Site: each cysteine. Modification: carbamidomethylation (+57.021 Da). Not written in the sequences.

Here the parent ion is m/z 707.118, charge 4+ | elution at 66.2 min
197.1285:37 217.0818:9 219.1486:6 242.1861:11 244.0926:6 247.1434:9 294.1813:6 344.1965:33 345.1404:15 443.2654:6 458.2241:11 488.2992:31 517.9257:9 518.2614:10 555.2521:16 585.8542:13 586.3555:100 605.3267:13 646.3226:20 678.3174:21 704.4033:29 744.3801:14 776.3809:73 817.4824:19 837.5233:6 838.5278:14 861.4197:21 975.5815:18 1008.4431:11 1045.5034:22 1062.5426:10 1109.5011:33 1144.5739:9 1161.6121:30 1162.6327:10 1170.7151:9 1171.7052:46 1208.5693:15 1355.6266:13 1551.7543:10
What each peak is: int(PV) at 197.1285, int(TD) at 217.0818, int(VF-CO) at 219.1486, int(DQ) at 244.0926, int(VF) at 247.1434, int(PVF) at 344.1965, int(TDQ) at 345.1404, int(PVFV) at 443.2654, int(ITDQ) at 458.2241, y12+++ at 517.9257, y12+++ isotope at 518.2614, y8++ at 555.2521, b5+ at 605.3267, y4+ at 646.3226, y10++ at 678.3174, b6+ at 704.4033, y12-CH4SO++ at 744.3801, y12++ at 776.3809, b7+ at 817.4824, y6+ at 861.4197, y7+ at 1008.4431, y8-CH4SO+ at 1045.5034, y8+ at 1109.5011, b10-NH3+ at 1144.5739, b10+ at 1161.6121, y9+ at 1208.5693, y10+ at 1355.6266, y12+ at 1551.7543
Peptide: VKDVYVITDQIPVFVTM(+15.99)SQK(+114.04)NDR
Confidence: 0.99
Monoisotopic mass: 2824.4429 Da
Matched intensity: 66%
Cleavages seen: 11 of 22
Source protein: Transmembrane glycoprotein NMB (Gpnmb, Q99P91)
Position in protein: 226-248

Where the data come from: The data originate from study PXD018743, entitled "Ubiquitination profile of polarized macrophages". Origin (species): Mus musculus. Experimental condition: material: macrophages; treatment: vehicle (PBS); extract: K-ε-GG ubiquitin remnant peptide enrichment. The digest was prepared with trypsin. Spectra were recorded on Q Exactive using HCD fragmentation.